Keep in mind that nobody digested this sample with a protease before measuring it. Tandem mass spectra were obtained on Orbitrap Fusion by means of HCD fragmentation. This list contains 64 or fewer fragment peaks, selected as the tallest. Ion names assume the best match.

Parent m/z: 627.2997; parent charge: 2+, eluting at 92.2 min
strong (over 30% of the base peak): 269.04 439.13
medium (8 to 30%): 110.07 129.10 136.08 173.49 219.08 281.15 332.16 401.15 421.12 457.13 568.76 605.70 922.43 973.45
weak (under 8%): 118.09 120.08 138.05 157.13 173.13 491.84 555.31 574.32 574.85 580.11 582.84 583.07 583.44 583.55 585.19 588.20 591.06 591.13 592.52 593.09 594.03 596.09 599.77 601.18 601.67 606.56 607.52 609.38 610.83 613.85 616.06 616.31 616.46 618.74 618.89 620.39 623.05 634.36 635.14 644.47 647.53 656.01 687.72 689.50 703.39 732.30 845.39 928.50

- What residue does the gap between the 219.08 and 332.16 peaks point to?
  Observed 113.08, residue mass 113.08, matched to leucine or isoleucine (L/I).

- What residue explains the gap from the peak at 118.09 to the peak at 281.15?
  Observed 163.06, residue mass 163.06, matched to tyrosine (Y).

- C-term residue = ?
  The residue is valine (V).

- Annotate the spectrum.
  y1 +V at 118.09, y2 +Y at 281.15, y8 at 922.43, b2 +AM[Oxidation] at 219.08, b3 +L at 332.16, b7 at 732.30, b8 +L at 845.39, b9 +Q at 973.45, imm. Y at 136.08

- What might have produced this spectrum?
  AM[Oxidation]LPGMDLQYV
Confidence in the match: 0.99
Runners-up: none in contention